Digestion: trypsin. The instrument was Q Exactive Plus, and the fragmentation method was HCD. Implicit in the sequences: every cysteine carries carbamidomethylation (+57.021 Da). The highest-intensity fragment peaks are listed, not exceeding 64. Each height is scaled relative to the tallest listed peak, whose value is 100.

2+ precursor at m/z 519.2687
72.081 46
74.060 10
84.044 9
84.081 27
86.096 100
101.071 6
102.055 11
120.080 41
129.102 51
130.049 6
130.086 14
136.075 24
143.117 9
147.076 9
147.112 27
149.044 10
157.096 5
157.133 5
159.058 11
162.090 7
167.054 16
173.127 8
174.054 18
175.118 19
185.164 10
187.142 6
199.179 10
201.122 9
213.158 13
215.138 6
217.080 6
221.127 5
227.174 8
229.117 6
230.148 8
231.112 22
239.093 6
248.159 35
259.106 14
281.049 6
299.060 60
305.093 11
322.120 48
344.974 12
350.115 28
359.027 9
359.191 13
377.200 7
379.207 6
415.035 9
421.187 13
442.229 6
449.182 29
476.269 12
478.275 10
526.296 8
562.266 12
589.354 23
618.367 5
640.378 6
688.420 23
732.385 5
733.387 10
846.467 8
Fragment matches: immonium V at 72.08 | immonium T at 74.06 | immonium E-18 at 84.04 | immonium K-17 at 84.08 | immonium L/I at 86.10 | immonium E at 102.06 | y1-18 at 129.10 | y1-17 at 130.09 | immonium Y at 136.08 | y1 at 147.11 | a1 at 159.06 | VL-28 internal at 185.16 | VE-28 internal at 201.12 | VL internal at 213.16 | VE internal at 229.12 | y2-18 at 230.15 | y2 at 248.16 | a2 at 322.12 | b2 at 350.12 | y3-18 at 359.19 | y3 at 377.20 | a3 at 421.19 | b3 at 449.18 | y4 at 476.27 | b4 at 562.27 | y5 at 589.35 | y6 at 688.42
Interpretation: (+26.02)-CYVLVETK
Probability correct: 0.85
Cleavages seen: 6 of 7
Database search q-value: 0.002
Residues whose order the peaks leave open: C1-Y2